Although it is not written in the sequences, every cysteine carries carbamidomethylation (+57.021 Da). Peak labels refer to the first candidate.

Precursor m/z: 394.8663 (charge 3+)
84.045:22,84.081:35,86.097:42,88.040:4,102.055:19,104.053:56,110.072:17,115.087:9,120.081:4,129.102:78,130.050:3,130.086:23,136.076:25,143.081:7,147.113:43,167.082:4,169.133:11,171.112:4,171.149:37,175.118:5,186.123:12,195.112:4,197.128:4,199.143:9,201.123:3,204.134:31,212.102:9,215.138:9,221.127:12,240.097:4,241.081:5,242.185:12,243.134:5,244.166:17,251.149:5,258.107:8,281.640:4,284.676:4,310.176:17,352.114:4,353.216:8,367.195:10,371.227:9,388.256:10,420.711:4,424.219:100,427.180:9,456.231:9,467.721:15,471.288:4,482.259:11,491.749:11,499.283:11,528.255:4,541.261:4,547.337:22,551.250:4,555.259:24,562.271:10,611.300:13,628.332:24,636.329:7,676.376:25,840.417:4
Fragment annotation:
84.045: immonium E-H2O
84.081: immonium K-NH3
86.097: immonium L/I
102.055: immonium E
104.053: immonium M
129.102: y1-H2O
130.086: y1-NH3
136.076: immonium Y
147.113: y1
215.138: int(LE-CO)
240.097: int(EQ-H2O)
242.185: b2
243.134: int(LE)
258.107: int(EQ)
310.176: y2
353.216: b3-H2O
367.195: y3
371.227: b3
424.219: y4
482.259: b4-NH3
499.283: b4
555.259: y5
611.300: b5-NH3
628.332: b5
Candidates:
1. KLEQEMGGYK (confidence 99%)
Mods: none
Chemical formula: C51H83N13O17S
Calculated monoisotopic mass: 1181.5751 Da
Protein match: Myosin heavy chain, muscle (PSYICH_LOCUS1747, A0A9P0CBR1)
Location: 939-948
Species: Psylliodes chrysocephalus
Measured neutral mass: 1181.577 Da
Order not shown by the fragments: K1-L2

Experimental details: The origin of the sample is Psylliodes chrysocephalus. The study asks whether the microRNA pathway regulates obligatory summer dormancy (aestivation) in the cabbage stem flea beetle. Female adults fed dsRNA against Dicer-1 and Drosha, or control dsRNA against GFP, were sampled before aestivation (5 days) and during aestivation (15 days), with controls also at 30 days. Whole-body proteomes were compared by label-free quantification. Proteolytic enzyme: trypsin. Instrument: Q Exactive (fragmentation by HCD).